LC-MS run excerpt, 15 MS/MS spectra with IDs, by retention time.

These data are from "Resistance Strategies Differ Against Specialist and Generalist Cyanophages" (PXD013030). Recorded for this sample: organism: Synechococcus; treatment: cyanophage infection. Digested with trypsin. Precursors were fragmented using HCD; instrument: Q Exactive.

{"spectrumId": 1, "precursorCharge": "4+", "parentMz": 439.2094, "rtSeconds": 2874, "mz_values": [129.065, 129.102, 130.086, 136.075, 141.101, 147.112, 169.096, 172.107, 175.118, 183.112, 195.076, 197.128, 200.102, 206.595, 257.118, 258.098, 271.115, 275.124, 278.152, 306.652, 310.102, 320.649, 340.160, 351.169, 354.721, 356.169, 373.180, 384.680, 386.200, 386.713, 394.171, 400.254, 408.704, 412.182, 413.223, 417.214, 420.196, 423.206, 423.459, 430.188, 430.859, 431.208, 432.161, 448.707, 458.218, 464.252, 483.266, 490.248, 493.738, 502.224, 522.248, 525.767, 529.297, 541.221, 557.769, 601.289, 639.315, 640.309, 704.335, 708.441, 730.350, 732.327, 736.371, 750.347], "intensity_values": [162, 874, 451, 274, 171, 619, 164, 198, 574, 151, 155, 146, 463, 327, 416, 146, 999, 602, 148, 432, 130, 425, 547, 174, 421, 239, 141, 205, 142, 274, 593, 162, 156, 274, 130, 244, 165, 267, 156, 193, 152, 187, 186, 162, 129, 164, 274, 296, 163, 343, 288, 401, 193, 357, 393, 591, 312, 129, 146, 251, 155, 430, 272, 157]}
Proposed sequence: HHHEVAGAGQHELGM(+15.99)K (prob. 99%)
Formula: C73H112N26O23S
Calculated mass: 1752.8114 Da
Neutral mass: 1752.808 Da
Matched peaks: b4++ 271.115, y1-H2O+ 129.102, y1+ 147.112, b2+ 275.124, b3-H2O+ 394.171, int AGA 200.102, y1-NH3+ 130.086, b5++ 320.649, y11-CH4SO++ 525.767, y11++ 557.769, b4+ 541.221, b3++ 206.595, y10-CH4SO++ 490.248, y10++ 522.248, b3+ 412.182, parent-CH4SO++++ 423.206, b6++ 356.169, b7++ 384.680, y5-CH4SO+ 529.297, y3+ 351.169, b8++ 420.196, y4+ 464.252, y9++ 493.738, int AG 129.065, y4-CH4SO+ 400.254, b9++ 448.707, b7-H2O+ 750.347, parent-CH4SO++++ isotope 423.459, y6+ 730.350, b12+++ 430.859, y8++ 458.218

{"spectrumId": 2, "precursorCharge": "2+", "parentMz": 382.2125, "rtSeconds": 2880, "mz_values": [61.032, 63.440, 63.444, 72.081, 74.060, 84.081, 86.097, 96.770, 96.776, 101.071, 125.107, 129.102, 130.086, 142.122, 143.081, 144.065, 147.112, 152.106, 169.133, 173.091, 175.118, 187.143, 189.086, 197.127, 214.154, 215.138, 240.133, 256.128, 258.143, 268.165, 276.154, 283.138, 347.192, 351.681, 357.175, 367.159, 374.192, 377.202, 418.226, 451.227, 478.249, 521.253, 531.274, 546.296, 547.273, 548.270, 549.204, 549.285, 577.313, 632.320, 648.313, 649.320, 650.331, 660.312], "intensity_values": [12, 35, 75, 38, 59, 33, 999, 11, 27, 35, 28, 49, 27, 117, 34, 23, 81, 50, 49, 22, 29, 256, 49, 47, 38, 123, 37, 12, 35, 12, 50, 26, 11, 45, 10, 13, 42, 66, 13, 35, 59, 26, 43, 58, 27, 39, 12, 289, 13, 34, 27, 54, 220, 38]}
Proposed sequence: LTATTEK (prob. 99%)
Formula: C32H58N8O13
Calculated mass: 762.4123 Da
Neutral mass: 762.410 Da
Matched peaks: Imm-L/I 86.097, y5+ 549.285, a2+ 187.143, y6+ 650.331, b2+ 215.138, y1+ 147.112, y3+ 377.202, Imm-T 74.060, y4+ 478.249, y2+ 276.154, y1-H2O+ 129.102, b2-H2O+ 197.127, y5-H2O+ 531.274, y2-H2O+ 258.143, y6-H2O+ 632.320, Imm-K-NH3 84.081, y1-NH3+ 130.086, int TA 173.091, b3-H2O+ 268.165

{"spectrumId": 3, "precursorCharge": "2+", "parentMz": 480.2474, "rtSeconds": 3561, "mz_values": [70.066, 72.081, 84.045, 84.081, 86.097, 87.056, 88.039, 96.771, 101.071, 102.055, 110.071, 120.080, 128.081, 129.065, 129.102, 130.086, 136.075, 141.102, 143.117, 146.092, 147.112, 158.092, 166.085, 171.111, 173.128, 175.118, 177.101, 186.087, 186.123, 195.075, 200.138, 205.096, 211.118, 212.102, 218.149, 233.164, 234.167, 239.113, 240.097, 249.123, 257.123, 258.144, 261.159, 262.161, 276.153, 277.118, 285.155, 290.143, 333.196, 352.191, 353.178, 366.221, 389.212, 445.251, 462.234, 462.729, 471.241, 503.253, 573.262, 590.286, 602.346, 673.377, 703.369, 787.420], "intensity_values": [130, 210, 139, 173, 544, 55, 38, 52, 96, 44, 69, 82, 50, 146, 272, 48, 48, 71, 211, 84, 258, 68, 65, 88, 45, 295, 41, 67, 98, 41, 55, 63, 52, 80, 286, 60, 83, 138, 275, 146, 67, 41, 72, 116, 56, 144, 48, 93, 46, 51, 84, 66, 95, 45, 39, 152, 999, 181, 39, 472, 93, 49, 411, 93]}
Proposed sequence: QQLSNVDR (prob. 99%)
Formula: C38H66N14O15
Calculated mass: 958.4832 Da
Neutral mass: 958.480 Da
Matched peaks: parent-H2O++ 471.241, Imm-L/I 86.097, y5+ 590.286, y6+ 703.369, y1+ 175.118, b2-NH3+ 240.097, Imm-V 72.081, y4+ 503.253, Imm-Q-NH3 84.045, b2-H2O+ 239.113, a1+ 101.071, y3+ 389.212, y2+ 290.143, b3-NH3+ 353.178, y1-NH3+ 158.092, b2+ 257.123, Imm-N 87.056, y6++ 352.191, y5-NH3+ 573.262, Imm-D 88.039

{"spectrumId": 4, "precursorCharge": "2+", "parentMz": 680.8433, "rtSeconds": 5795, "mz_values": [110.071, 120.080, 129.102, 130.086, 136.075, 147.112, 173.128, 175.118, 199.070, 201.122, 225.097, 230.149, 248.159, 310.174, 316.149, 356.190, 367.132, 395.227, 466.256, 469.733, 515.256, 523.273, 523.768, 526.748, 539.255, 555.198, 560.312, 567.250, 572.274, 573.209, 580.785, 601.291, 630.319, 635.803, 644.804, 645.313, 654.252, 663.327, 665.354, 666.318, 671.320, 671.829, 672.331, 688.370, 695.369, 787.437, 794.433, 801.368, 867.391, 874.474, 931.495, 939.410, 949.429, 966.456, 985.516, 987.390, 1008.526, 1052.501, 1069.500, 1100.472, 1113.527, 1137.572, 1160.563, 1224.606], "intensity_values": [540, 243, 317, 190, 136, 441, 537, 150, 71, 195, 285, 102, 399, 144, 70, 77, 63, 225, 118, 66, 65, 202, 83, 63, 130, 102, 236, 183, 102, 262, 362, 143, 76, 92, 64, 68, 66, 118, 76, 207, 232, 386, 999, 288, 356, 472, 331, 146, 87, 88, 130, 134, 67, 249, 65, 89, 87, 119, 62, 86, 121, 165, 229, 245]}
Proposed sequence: TVDNHVSNVFTK (prob. 99%)
Formula: C59H93N17O20
Calculated mass: 1359.6783 Da
Neutral mass: 1359.672 Da
Matched peaks: parent-NH3++ 672.331, Imm-H 110.071, a2+ 173.128, y1+ 147.112, y2+ 248.159, y10++ 580.785, y6+ 695.369, y7+ 794.433, y1-H2O+ 129.102, b9+ 966.456, Imm-F 120.080, y10+ 1160.563, y3+ 395.227, b6+ 666.318, y9++ 523.273, b2+ 201.122, y1-NH3+ 130.086, b5+ 567.250, a5+ 539.255, y8+ 931.495, b10+ 1113.527, y8++ 466.256, y10-NH3++ 572.274, y2-H2O+ 230.149, b8+ 867.391, y11++ 630.319, b3+ 316.149, b9-NH3+ 949.429, int DNH 367.132

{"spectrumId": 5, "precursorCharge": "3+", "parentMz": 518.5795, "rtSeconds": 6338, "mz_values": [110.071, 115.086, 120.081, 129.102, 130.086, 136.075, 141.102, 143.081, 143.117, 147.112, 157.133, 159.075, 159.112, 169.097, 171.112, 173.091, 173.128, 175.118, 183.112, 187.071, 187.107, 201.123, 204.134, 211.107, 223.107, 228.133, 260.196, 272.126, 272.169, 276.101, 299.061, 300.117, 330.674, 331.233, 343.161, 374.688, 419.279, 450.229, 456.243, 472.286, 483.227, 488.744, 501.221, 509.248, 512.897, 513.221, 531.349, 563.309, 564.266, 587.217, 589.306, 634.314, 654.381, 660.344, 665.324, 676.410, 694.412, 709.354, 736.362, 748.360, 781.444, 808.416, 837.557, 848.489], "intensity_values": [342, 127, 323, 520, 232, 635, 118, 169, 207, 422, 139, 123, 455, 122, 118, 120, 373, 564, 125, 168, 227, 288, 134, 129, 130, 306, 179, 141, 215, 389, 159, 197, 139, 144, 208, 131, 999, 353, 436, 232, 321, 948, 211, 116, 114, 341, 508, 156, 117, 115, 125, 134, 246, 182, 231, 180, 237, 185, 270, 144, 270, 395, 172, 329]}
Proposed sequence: NTHSM(+15.99)ADSYSLAIK (prob. 99%)
Formula: C65H104N18O24S
Calculated mass: 1552.7192 Da
Neutral mass: 1552.717 Da
Matched peaks: Imm-Y 136.075, y1-H2O+ 129.102, y5+ 531.349, y1+ 147.112, Imm-H 110.071, y7+ 781.444, y6+ 694.412, y1-NH3+ 130.086, y2+ 260.196, y3+ 331.233, b5+ 587.217

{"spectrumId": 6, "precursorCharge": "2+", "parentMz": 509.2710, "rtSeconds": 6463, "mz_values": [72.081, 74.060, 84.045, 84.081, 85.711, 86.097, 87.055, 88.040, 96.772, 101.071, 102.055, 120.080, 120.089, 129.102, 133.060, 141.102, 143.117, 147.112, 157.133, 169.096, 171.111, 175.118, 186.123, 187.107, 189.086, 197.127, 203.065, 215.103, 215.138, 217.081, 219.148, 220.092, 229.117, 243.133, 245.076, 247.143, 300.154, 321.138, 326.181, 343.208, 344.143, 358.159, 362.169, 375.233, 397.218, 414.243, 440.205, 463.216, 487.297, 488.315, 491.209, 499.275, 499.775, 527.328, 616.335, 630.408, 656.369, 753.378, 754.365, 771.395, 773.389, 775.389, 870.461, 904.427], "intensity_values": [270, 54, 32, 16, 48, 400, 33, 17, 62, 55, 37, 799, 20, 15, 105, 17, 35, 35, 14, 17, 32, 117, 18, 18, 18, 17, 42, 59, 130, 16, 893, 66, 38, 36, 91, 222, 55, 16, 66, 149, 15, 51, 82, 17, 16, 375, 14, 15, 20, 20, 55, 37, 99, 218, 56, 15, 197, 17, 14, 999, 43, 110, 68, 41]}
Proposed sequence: FVDEIAPAR (prob. 99%)
Formula: C46H72N12O14
Calculated mass: 1016.5291 Da
Neutral mass: 1016.527 Da
Matched peaks: y7+ 771.395, a2+ 219.148, Imm-F 120.080, Imm-L/I 86.097, y4+ 414.243, Imm-V 72.081, b2+ 247.143, y5+ 527.328, y6+ 656.369, y3+ 343.208, int EI-CO 215.138, y1+ 175.118, int DE 245.076, b3+ 362.169, y8+ 870.461, y3-NH3+ 326.181, int VD 215.103, b4+ 491.209, int DEI 358.159, Imm-E 102.055, int EI 243.133, Imm-E-H2O 84.045, int VD-CO 187.107, Imm-D 88.040, int AP 169.096, y7-H2O+ 753.378, int AP-CO 141.102, int DE-CO 217.081, y4-NH3+ 397.218, a4+ 463.216, int VDE 344.143

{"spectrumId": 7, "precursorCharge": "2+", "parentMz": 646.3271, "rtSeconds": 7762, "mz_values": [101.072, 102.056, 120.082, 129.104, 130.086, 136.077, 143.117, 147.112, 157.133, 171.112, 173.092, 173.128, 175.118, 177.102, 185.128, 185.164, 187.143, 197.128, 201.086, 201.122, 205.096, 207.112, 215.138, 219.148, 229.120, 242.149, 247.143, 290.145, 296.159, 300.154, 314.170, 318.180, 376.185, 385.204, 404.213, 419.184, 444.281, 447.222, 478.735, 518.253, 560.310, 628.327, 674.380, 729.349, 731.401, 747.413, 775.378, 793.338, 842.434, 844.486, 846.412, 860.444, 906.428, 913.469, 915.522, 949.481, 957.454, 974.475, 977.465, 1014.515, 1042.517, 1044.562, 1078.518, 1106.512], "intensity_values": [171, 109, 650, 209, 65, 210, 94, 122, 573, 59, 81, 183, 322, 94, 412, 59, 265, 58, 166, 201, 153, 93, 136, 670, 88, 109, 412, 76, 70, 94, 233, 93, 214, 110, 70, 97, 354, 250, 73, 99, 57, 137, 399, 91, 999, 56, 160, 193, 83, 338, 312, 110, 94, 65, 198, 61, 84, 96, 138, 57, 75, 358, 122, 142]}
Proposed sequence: FGLQAESDPSLK (prob. 99%)
Formula: C57H90N14O20
Calculated mass: 1290.6456 Da
Neutral mass: 1290.640 Da
Matched peaks: Imm-F 120.082, y4+ 444.281, y8+ 846.412, y7+ 775.378, b2+ 205.096, y6-H2O+ 628.327, y1+ 147.112, y9+ 974.475, a2+ 177.102, b3+ 318.180, y9-NH3+ 957.454, y9-H2O++ 478.735, y1-NH3+ 130.086
Likely co-fragmented peptide: FVEALGPTVTTR [z=2] - y1+ 175.118, b2+ 247.143, b3+ 376.185, b4+ 447.222, y6+ 674.380, y7+ 731.401, y8+ 844.486, y9+ 915.522, y10+ 1044.562

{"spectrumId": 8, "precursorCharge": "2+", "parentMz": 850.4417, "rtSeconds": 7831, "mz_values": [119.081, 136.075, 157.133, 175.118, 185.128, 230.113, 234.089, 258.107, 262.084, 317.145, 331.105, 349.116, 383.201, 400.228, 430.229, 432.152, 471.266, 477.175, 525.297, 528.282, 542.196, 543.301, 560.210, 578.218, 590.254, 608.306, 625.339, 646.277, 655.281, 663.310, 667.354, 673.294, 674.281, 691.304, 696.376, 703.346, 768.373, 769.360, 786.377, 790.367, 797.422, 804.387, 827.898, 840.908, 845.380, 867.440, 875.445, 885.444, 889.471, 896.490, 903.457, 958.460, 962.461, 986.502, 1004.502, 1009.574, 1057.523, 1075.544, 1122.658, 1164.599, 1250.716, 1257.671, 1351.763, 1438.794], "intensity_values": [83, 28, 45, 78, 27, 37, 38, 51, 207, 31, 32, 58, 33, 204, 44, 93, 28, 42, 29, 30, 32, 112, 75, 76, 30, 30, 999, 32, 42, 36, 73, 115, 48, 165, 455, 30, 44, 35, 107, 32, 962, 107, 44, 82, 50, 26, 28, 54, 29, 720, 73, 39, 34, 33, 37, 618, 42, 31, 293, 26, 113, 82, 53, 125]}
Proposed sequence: TC(+57.02)STQLLVTAPGAPQR (prob. 99%)
Formula: C71H122N22O24S
Calculated mass: 1698.8723 Da
Neutral mass: 1698.869 Da
Matched peaks: y6+ 625.339, y8+ 797.422, y9+ 896.490, y10+ 1009.574, y7+ 696.376, y11+ 1122.658, b2+ 262.084, y3+ 400.228, b6+ 691.304, y14+ 1438.794, b6-H2O+ 673.294, y12+ 1250.716, b7+ 804.387, b7-H2O+ 786.377, b4-H2O+ 432.152, y1+ 175.118, b5+ 578.218, b5-H2O+ 560.210, b8+ 903.457, b3+ 349.116, b8-H2O+ 885.444, y13+ 1351.763, b6-NH3+ 674.281, int STQL 430.229, int C(+57.02)STQ 477.175, b10-H2O+ 1057.523, a2+ 234.089, b9+ 1004.502, int TQ 230.113, a6+ 663.310, y3-NH3+ 383.201, b9-H2O+ 986.502, b3-H2O+ 331.105, int STQ 317.145, b10+ 1075.544, y5+ 528.282, y6-NH3+ 608.306, y4+ 471.266

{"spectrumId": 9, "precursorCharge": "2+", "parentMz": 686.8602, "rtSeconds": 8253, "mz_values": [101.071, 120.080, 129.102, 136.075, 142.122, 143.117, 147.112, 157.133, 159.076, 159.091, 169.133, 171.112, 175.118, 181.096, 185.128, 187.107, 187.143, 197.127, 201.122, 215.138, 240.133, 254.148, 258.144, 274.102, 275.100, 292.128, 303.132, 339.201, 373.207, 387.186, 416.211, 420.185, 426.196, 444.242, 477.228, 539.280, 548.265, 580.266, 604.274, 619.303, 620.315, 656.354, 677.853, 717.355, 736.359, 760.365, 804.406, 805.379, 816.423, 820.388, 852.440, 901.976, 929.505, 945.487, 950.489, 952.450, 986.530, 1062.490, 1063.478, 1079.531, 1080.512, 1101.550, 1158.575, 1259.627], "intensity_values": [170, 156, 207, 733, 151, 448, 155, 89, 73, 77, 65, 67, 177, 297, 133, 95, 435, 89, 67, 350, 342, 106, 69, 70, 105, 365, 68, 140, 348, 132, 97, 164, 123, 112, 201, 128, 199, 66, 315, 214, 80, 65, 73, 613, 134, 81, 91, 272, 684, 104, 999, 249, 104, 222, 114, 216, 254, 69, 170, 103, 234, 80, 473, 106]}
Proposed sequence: LTGDGLVIC(+57.02)APEK (prob. 99%)
Formula: C59H101N15O20S
Calculated mass: 1371.7068 Da
Neutral mass: 1371.706 Da
Matched peaks: y7+ 816.423, y6+ 717.355, y11+ 1158.575, a2+ 187.143, b2+ 215.138, y3+ 373.207, y5+ 604.274, y9+ 986.530, y1-H2O+ 129.102, y1+ 147.112, b4+ 387.186, b6-H2O+ 539.280, b5-H2O+ 426.196, y4+ 444.242, y12+ 1259.627, b3-H2O+ 254.148, y8+ 929.505, b2-H2O+ 197.127, y10+ 1101.550, parent-H2O++ 677.853, int TGD 274.102, y2-H2O+ 258.144, b7+ 656.354

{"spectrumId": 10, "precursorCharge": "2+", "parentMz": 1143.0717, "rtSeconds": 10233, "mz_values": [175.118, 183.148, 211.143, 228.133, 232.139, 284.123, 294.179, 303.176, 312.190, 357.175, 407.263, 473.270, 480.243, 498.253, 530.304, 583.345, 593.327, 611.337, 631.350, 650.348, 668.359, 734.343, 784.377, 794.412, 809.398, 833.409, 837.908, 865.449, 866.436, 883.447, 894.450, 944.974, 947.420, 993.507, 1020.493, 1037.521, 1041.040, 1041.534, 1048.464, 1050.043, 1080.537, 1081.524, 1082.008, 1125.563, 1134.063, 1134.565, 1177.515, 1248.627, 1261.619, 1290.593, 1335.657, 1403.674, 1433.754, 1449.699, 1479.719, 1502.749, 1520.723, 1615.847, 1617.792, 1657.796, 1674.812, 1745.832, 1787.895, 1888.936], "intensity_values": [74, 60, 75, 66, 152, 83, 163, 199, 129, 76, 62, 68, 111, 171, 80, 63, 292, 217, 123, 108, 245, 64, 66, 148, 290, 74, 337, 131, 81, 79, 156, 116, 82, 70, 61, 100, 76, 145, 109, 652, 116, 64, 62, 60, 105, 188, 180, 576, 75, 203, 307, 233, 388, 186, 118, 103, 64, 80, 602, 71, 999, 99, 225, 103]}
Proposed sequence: GEPLTLGPANSPASQAYTNIAGR (prob. 99%)
Formula: C98H157N29O34
Calculated mass: 2284.1448 Da
Neutral mass: 2284.129 Da
Matched peaks: y17+ 1674.812, y21++ 1050.043, y16+ 1617.792, y12+ 1248.627, y17++ 837.908, y13+ 1335.657, b6-H2O+ 593.327, y16++ 809.398, b7+ 668.359, b15-NH3+ 1403.674, y18+ 1787.895, b6+ 611.337, y3+ 303.176, b12+ 1134.565, y14+ 1449.699, b5+ 498.253, int PLT-H2O 294.179, y18++ 894.450, y2+ 232.139, y7+ 794.412, y21-NH3++ 1041.534, y8+ 865.449, int PLT 312.190, y6+ 631.350, y19++ 944.974, y10+ 1080.537, b5-H2O+ 480.243, b7-H2O+ 650.348, parent-H2O++ 1134.063, y19+ 1888.936, b11+ 1037.521, b3+ 284.123, y5+ 530.304, y21-H2O++ 1041.040, int PL 211.143, y1+ 175.118, y17-NH3+ 1657.796, y9+ 993.507, int NI 228.133, a6+ 583.345, b11-NH3+ 1020.493, int PL-CO 183.148

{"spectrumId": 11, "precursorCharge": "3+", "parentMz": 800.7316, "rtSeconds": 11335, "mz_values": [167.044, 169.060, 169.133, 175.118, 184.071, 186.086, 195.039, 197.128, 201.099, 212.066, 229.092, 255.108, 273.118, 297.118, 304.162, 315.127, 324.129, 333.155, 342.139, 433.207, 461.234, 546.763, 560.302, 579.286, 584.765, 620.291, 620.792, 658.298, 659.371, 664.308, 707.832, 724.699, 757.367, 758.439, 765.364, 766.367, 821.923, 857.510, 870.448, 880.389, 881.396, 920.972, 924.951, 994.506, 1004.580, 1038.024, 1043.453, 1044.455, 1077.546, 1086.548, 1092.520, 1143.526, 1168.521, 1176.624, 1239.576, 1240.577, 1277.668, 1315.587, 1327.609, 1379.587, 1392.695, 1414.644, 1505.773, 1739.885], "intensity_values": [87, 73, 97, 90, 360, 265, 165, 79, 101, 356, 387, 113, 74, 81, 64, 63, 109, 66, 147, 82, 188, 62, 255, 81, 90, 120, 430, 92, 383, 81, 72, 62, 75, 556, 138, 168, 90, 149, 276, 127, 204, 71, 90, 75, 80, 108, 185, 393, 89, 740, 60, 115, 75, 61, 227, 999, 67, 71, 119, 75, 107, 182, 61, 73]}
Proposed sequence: NNPSFTPHLDTGDFVVVVNAEK (prob. 99%)
Formula: C107H162N28O35
Calculated mass: 2399.1757 Da
Neutral mass: 2399.173 Da
Matched peaks: y20++ 1086.548, y7+ 758.439, b2+ 229.092, y6+ 659.371, b2-NH3+ 212.066, y16++ 870.448, y5+ 560.302, y4+ 461.234, y8+ 857.510, y19++ 1038.024, y13+ 1392.695, a2+ 201.099, y15++ 821.923, y20-H2O++ 1077.546, int PSFT 433.207, int NAE-H2O 297.118, y9+ 1004.580, y18++ 994.506, b13-NH3+ 1379.587, y16+ 1739.885, y17++ 920.972, y12+ 1277.668, int NAE 315.127, y20+++ 724.699, y11+ 1176.624, y14+ 1505.773
Likely co-fragmented peptide: ANSSPVYDWFQER [z=2] - y1+ 175.118, b2+ 186.086, b3+ 273.118, y2+ 304.162, y4+ 579.286, y5+ 765.364, y6+ 880.389, y7+ 1043.453, y9+ 1239.576

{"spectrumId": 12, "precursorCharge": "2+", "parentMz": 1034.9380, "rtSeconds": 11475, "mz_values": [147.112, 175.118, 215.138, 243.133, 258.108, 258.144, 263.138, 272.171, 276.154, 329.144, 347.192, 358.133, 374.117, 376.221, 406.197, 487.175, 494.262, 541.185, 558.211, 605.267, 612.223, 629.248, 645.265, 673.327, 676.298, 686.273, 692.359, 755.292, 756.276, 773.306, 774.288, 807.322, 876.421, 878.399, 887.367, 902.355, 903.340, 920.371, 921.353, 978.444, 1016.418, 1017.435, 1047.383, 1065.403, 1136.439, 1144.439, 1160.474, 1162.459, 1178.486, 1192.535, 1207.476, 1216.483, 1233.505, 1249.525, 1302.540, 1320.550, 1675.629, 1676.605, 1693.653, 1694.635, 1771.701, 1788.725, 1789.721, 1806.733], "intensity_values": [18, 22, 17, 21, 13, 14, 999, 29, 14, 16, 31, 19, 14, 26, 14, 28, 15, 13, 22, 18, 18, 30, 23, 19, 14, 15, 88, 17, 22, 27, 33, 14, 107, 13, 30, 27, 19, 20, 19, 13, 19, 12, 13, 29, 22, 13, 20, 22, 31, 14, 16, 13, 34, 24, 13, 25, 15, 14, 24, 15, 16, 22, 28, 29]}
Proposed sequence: DNQEAAGSFGGQASDEEIPF (prob. 99%)
Formula: C87H125N23O36
Calculated mass: 2067.8658 Da
Neutral mass: 2067.861 Da
Matched peaks: y2+ 263.138, b13+ 1233.505, b6+ 629.248, b18+ 1806.733, b18-NH3+ 1789.721, b4+ 487.175, b8+ 773.306, b9-H2O+ 902.355, y3+ 376.221, b14+ 1320.550, b17+ 1693.653, b8-NH3+ 756.276, b12+ 1162.459, b18-H2O+ 1788.725, b5+ 558.211, int EI 243.133, b9+ 920.371, b3+ 358.133, b9-NH3+ 903.340, b11-H2O+ 1016.418, b6-NH3+ 612.223, b8-H2O+ 755.292, int EI-CO 215.138, int QEA 329.144, b17-H2O+ 1675.629, b7+ 686.273, int DEE 374.117, b17-NH3+ 1676.605, b5-NH3+ 541.185, b13-NH3+ 1216.483, int QE 258.108, b14-H2O+ 1302.540, y9-H2O+ 1017.435

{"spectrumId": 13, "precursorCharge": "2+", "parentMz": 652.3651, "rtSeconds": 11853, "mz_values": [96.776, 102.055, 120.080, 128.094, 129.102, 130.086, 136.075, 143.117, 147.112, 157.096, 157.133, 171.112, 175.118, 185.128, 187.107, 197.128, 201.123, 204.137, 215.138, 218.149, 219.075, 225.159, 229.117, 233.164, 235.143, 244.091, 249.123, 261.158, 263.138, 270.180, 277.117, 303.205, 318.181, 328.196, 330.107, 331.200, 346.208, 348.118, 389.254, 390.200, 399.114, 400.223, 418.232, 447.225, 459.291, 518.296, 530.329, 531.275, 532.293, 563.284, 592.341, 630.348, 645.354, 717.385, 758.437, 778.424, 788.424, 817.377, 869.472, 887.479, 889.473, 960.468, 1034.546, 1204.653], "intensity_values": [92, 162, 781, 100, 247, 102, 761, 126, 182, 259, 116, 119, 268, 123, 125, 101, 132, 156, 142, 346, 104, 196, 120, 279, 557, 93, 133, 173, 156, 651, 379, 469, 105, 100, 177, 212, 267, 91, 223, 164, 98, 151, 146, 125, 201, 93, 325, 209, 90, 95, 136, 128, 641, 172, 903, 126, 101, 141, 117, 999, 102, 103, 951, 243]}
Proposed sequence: VGLFELDALQAK (prob. 99%)
Formula: C60H98N14O18
Calculated mass: 1302.7184 Da
Neutral mass: 1302.716 Da
Matched peaks: y8+ 887.479, y9+ 1034.546, y7+ 758.437, Imm-F 120.080, b3+ 270.180, y6+ 645.354, int FE 277.117, y2+ 218.149, y5+ 530.329, int LF-CO 233.164, y3+ 346.208, b2+ 157.096, a2+ 129.102, y11+ 1204.653, y4+ 459.291, y1+ 147.112, int LF 261.158, int LFE 390.200, Imm-E 102.055, int FE-CO 249.123, y2-NH3+ 201.123, int GL-CO 143.117, int GLFE 447.225, int AL 185.128, int LD 229.117, int GL 171.112, y8-H2O+ 869.472, int AL-CO 157.133, int GLF 318.181, y1-NH3+ 130.086, y3-H2O+ 328.196

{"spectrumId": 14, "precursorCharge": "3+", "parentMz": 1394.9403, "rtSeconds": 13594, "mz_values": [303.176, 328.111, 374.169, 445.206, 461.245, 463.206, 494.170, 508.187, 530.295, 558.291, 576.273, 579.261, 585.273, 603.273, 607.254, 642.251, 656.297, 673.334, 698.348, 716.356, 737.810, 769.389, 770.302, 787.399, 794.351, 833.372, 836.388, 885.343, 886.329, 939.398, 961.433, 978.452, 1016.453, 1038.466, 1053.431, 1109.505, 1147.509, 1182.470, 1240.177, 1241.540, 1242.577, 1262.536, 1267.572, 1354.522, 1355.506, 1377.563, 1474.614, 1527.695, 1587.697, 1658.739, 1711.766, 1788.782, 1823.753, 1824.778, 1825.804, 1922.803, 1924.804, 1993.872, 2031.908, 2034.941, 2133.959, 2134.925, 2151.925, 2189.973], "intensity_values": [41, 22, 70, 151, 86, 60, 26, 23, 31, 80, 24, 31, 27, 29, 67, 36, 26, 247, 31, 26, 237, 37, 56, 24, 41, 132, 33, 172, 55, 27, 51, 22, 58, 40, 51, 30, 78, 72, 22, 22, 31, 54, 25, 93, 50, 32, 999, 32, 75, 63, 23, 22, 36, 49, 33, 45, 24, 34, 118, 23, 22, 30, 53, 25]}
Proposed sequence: VC(+57.02)SM(+15.99)IYDPAEGDPDSGIVAGTPFEAIPDDWQC(+57.02)PIC(+57.02)GAR (prob. 99%)
Formula: C179H268N46O62S4
Calculated mass: 4181.8115 Da
Neutral mass: 4181.799 Da
Matched peaks: y12+ 1474.614, y6+ 673.334, y12++ 737.810, b7+ 885.343, int PFEA 445.206, y7+ 833.372, y17+ 2031.908, b12+ 1354.522, int PFEAI 558.291, y9+ 1147.509, y13+ 1587.697, b10+ 1182.470, int PFE 374.169, b5+ 607.254, y14+ 1658.739, y4+ 463.206, y17++ 1016.453, y10+ 1262.536, b21+ 2151.925, b9+ 1053.431, y8+ 961.433, b18+ 1922.803, y3+ 303.176, y13++ 794.351, int PDDWQ 642.251, b17+ 1823.753, y11+ 1377.563, a5+ 579.261, b4+ 494.170, y19+ 2189.973, int C(+57.02)SM(+15.99)I 508.187, int DPD 328.111, y33++ 1788.782

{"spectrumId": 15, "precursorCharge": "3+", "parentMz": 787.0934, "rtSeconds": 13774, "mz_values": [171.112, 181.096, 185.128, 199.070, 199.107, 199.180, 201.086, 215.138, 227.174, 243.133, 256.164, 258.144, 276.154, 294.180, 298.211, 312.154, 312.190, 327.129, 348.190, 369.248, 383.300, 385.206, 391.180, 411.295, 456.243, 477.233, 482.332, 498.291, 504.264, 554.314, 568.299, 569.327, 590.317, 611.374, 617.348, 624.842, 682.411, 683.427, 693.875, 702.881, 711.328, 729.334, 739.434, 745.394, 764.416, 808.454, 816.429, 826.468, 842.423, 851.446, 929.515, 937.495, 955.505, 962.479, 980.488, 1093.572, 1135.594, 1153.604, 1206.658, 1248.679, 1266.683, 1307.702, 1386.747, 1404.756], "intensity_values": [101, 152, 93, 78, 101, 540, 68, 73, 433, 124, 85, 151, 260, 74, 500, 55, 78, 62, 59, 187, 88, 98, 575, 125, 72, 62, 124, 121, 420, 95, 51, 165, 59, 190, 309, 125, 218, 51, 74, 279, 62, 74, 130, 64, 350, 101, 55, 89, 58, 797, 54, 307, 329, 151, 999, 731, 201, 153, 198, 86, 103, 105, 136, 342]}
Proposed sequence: LIALAEAGSEPTLLESFLIDEK (prob. 99%)
Formula: C107H175N23O36
Calculated mass: 2358.2570 Da
Neutral mass: 2358.258 Da
Matched peaks: y8+ 980.488, y7+ 851.446, y9+ 1093.572, y3+ 391.180, a2+ 199.180, b3+ 298.211, b2+ 227.174, y4+ 504.264, y6+ 764.416, y12+ 1404.756, b10+ 955.505, y5+ 617.348, b10-H2O+ 937.495, y12++ 702.881, y2+ 276.154, b7+ 682.411, b12-H2O+ 1135.594, y10+ 1206.658, b6+ 611.374, int IALA 369.248, b12+ 1153.604, int PT-H2O 181.096, y8-H2O+ 962.479, y2-H2O+ 258.144, y12-H2O+ 1386.747, b8+ 739.434, b4+ 411.295, int LE 243.133, b5+ 482.332, y11+ 1307.702, b13+ 1266.683, int PT 199.107, int PT-CO 171.112, b9-H2O+ 808.454, int ALAE 385.206, int PTLLE 554.314, int IA 185.128, b9+ 826.468, a4+ 383.300, b13-H2O+ 1248.679, int ALA 256.164, int PTL 312.190, y12-H2O++ 693.875, int PTL-H2O 294.180, int TL 215.138, int AE 201.086, int LESF 477.233, int SFL 348.190